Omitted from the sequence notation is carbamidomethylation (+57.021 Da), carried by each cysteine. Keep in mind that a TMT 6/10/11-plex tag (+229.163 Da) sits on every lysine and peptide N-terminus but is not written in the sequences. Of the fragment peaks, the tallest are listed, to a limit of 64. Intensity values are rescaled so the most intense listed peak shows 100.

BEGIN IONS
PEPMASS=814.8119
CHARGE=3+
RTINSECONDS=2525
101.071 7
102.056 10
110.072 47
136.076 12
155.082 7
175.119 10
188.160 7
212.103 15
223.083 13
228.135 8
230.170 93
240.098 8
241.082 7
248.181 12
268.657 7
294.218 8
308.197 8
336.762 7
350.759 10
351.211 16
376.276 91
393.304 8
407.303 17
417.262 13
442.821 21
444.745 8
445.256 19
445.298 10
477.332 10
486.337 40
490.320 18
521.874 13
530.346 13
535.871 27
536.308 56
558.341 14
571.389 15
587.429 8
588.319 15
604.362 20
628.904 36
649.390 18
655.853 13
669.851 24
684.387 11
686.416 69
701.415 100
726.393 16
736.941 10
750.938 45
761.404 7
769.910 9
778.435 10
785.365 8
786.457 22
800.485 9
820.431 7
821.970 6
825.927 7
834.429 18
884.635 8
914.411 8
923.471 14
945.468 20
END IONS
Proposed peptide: KLIASVADDEAAVPNNK (99%)
Modifications: only the fixed ones
Theoretical neutral mass: 2441.4098 Da
Precursor error: +1.7 ppm
Intensity explained: 63%
Backbone bonds with an ion: 16 of 16
Protein match: L-lactate dehydrogenase B chain (Ldhb, P16125)
Position in protein: 7-23
Organism: Mus musculus
Order not shown by the fragments: none
Identified fragments: 376.276 is y(1), 490.320 is y(2), 604.362 is y(3), 701.415 is y(4), 351.211 is y(4)^2, 800.485 is y(5), 536.308 is y(8)^2, 587.429 is b(1), 294.218 is b(1)^2, 350.759 is b(2)^2, 407.303 is b(3)^2, 884.635 is b(4), 442.821 is b(4)^2, 486.337 is b(5)^2, 535.871 is b(6)^2, 571.389 is b(7)^2, 628.904 is b(8)^2, 686.416 is b(9)^2, 750.938 is b(10)^2, 786.457 is b(11)^2, 821.970 is b(12)^2, 684.387 is y(4)-NH3, 477.332 is b(5)-H2O^2, 212.103 is int. PN, 102.056 is immonium E, 230.170 is whole tag

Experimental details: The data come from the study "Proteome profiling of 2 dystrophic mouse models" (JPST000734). Organism: Mus musculus. Recorded for this sample: strain: C57BL/6 background; material: tibialis anterior muscle; health: mixed: healthy and Duchenne muscular dystrophy models; time: 16 weeks of age; multiplexed genotypes: wild type, mdx, mdx52 (3 mice each); fraction: IEF fraction 65. Protease used: trypsin. Precursors were fragmented using HCD; instrument: Q Exactive.